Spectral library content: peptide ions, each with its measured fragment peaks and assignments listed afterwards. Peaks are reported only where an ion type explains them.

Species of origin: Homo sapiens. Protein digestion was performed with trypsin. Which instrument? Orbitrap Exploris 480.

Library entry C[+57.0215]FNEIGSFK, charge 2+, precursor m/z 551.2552
120.081 30 F immonium
129.102 20 y1-H2O
130.087 16 y1-NH3
133.043 51 a1
147.113 21 y1
244.093 16 internal-NE
280.111 100 a2
294.182 15 y2
308.107 13 b2
381.216 8 y3
422.150 10 b3
438.238 45 y4
680.366 16 y6
794.407 52 y7
941.469 13 y8
P(correct): 99%

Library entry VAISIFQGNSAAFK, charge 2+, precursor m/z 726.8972
120.081 27 F immonium
129.102 41 y1-H2O
130.087 15 y1-NH3
143.118 41 a2
147.113 41 y1
157.133 9 internal-AI-CO
171.113 66 b2
173.129 17 internal-IS-CO
185.128 10 internal-AI
201.123 22 internal-IS
284.195 14 b3
294.180 8 y2
353.219 45 b4-H2O
365.218 14 y3
371.228 22 b4
485.244 11 y9 2+
523.283 7 y5
637.327 11 y6
694.349 48 y7
805.387 20 y8-NH3
822.414 27 y8
969.477 100 y9
1082.557 29 y10
1169.602 61 y11
P(correct): 99%

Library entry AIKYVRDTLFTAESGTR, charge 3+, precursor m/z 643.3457
120.081 34 F immonium
136.076 6 Y immonium
145.098 4 internal-TA-CO
157.133 83 a2
173.091 7 internal-TA
175.118 10 y1
185.128 13 b2
242.187 4 internal-IK
333.188 7 y3
361.175 3 y7 2+
420.220 32 y4
465.266 3 b8-H2O 2+
474.269 4 b8 2+
476.287 4 b4
530.812 4 b9 2+
549.262 29 y5
581.969 10 y15 3+
620.301 44 y6
645.864 3 b11-H2O 2+
677.341 6 y12 2+
721.348 59 y7
726.876 18 y13 2+
799.401 6 y14-H2O 2+
808.408 85 y14 2+
863.449 8 y15-H2O 2+
863.945 11 y15-NH3 2+
868.417 31 y8
872.457 100 y15 2+
929.519 5 b8-H2O
947.528 5 b8
1032.625 5 a9
1060.620 12 b9
1082.555 5 y10
1197.585 5 y11
1207.678 7 b10
P(correct): 99%

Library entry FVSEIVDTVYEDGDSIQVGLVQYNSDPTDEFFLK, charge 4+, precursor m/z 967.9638
120.081 28 F immonium
129.102 9 y1-H2O
136.076 77 Y immonium
147.113 16 y1
217.082 12 internal-SE
219.148 34 a2
228.134 24 internal-QV
242.151 8 internal-IQ
247.144 21 b2
260.198 9 y2
270.182 14 internal-VGL
278.115 13 internal-YN
285.157 10 internal-QVG
293.112 10 internal-YE
329.183 9 internal-SIQ
330.167 17 internal-SEI
334.178 8 b3
398.241 10 internal-IQVG
407.267 15 y3
408.139 14 internal-YED
429.238 11 internal-VSEI
445.207 12 b4-H2O
463.220 18 b4
498.756 21 y8 2+
554.337 11 y4
558.291 9 b5-H2O
576.306 20 b5
657.354 10 b6-H2O
675.374 21 b6
683.379 11 y5
790.394 11 b7
793.362 8 y13-H2O 2+
798.396 14 y6
873.444 23 b8-H2O
891.449 18 b8
972.511 25 b9-H2O
990.511 18 b9
996.507 100 y8
1041.999 8 y18-NH3 2+
1111.538 21 y9
1153.573 8 b10
1198.554 23 y10
1199.577 23 y21-NH3 2+
1295.579 11 y11-NH3
1312.605 30 y11
1475.674 36 y12
1586.698 15 y13-NH3
1603.723 15 y13
1702.784 8 y14
P(correct): 99%